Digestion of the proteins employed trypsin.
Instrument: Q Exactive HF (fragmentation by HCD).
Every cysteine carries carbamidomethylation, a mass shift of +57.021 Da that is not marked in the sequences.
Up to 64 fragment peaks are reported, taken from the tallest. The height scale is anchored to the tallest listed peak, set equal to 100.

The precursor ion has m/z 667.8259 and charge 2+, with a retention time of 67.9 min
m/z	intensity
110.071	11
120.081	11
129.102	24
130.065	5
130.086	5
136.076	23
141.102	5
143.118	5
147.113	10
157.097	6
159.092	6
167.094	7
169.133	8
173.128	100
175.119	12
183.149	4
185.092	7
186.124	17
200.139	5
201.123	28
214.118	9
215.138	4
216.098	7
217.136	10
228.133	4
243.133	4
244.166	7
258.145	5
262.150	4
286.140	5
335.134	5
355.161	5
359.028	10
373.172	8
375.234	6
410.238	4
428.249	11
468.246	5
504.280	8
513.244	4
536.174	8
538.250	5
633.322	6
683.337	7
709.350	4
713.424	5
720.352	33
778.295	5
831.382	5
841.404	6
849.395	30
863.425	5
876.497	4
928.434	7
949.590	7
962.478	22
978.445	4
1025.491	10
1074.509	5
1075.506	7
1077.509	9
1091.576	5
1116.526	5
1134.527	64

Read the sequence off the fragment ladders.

A precursor at m/z 667.8259 with charge 2+ means a neutral mass of 1333.637 Da.

y ladder, starting at 19.018 for water plus a proton, read from the C-terminus:
y1 175.119: +156.101 = R
y2 262.150: +87.031 = S
y3 375.234: +113.084 = L/I
y4 504.280: +129.046 = E
y5 633.322: +129.042 = E
y6 720.352: +87.030 = S
y7 849.395: +129.043 = E
y8 962.478: +113.083 = L/I
y9 1077.509: +115.031 = D
y10 1134.527: +57.018 = G
Last y ion to whole peptide (MH+): 200.12 = a gap that could be L/I + S, or T + V

b ions in order from the N-terminus, measured from a proton (1.007):
b2 201.123: +200.116 = a gap that could be L/I + S, or T + V
b3 258.145: +57.022 = G
b4 373.172: +115.027 = D

The steps fix (200.116 Da)GDLESEELSR, where a mass stands for residues that they leave open. I and L are not distinguished.

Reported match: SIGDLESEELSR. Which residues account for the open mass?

- SI: calculated 200.116, observed 200.116
The peptide's calculated mass is 1333.636 Da.

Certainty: almost certain
Peak identities:
| m/z | ion |
|---|---|
| 175.119 | y1 |
| 262.150 | y2 |
| 375.234 | y3 |
| 504.280 | y4 |
| 633.322 | y5 |
| 720.352 | y6 |
| 849.395 | y7 |
| 962.478 | y8 |
| 1077.509 | y9 |
| 1134.527 | y10 |
| 201.123 | b2 |
| 258.145 | b3 |
| 373.172 | b4 |
| 1116.526 | y10-H2O |
| 355.161 | b4-H2O |
| 468.246 | b5-H2O |
| 173.128 | a2 |
| 215.138 | int LE-CO |
| 243.133 | int LE |
| 286.140 | int IGD |